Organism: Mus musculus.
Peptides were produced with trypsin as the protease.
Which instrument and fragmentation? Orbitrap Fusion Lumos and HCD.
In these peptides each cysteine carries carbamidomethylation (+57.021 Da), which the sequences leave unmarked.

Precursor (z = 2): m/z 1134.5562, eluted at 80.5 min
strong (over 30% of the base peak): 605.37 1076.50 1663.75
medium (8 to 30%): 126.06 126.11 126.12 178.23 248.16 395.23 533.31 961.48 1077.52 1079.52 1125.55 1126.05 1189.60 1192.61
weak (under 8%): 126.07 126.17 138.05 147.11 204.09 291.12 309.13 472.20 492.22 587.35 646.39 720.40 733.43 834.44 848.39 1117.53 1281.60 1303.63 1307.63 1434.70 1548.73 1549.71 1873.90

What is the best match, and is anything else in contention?
GYRDINEIDINMNDPLFTK
Assignment confidence: 0.99

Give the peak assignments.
{"147.11": "y1", "248.16": "y2", "395.23": "y3", "492.22": "b4", "587.35": "y5-H2O", "605.37": "y5", "720.40": "y6", "834.44": "y7", "848.39": "b7", "961.48": "b8", "1076.50": "b9", "1079.52": "y9", "1125.55": "precursor-H2O²⁺", "1126.05": "precursor-NH3²⁺", "1189.60": "b10", "1192.61": "y10", "1303.63": "b11", "1307.63": "y11", "1548.73": "b13", "1663.75": "b14", "1873.90": "b16"}